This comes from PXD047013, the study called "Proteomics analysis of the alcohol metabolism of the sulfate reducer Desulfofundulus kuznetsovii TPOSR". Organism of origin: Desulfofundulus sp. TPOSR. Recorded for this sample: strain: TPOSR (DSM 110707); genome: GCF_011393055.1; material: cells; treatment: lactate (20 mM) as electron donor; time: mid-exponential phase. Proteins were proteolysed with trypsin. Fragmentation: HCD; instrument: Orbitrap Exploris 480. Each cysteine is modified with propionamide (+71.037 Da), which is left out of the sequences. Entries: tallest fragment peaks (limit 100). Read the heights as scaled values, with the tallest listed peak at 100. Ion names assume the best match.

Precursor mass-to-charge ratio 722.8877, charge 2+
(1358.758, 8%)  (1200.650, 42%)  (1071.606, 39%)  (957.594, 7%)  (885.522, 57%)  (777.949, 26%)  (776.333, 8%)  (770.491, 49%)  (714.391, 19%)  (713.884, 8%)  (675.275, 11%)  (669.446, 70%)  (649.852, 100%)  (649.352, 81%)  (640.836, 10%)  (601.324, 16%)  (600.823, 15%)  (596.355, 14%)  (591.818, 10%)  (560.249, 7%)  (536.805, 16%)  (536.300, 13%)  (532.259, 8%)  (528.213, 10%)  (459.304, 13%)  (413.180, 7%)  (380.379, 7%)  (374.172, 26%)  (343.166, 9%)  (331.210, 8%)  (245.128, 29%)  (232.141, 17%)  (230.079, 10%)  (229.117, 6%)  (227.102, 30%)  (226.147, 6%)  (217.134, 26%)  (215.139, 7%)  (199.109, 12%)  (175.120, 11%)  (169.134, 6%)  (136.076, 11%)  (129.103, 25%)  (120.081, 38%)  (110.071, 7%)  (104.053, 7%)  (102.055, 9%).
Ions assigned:
175.120	y1 +R
232.141	y2 +G
331.210	y3 +V
459.304	y4 +K
669.446	y6 +PI
770.491	y7 +T
885.522	y8 +D
1071.606	y9 +W
536.300	y9++
1200.650	y10 +E
600.823	y10++
649.352	y11++ +P
245.128	b2 +FP
374.172	b3 +E
560.249	b4 +W
675.275	b5 +D
776.333	b6 +T
591.818	y10-H2O++
640.836	y11-NH3++
217.134	a2
532.259	a4
713.884	precursor-H2O++
199.109	internal TP
227.102	internal PE
413.180	internal PEW
528.213	internal PEWD
102.055	imm(E)
120.081	imm(F)
536.805	y9++ isotope
601.324	y10++ isotope
649.852	y11++ isotope
Match: FPEWDTPIKVGR 99%
Modifications: none; Formula: C68H101N17O18; Mass error: +6.8 ppm; Cleavages seen: 10 of 11; Protein match: Glutamate synthase (NADPH/NADH) small chain (SAMN02745219_02206, A0A1M6I5E3); Termini: one end was not made by the enzyme; Order taken from the database: P7-I8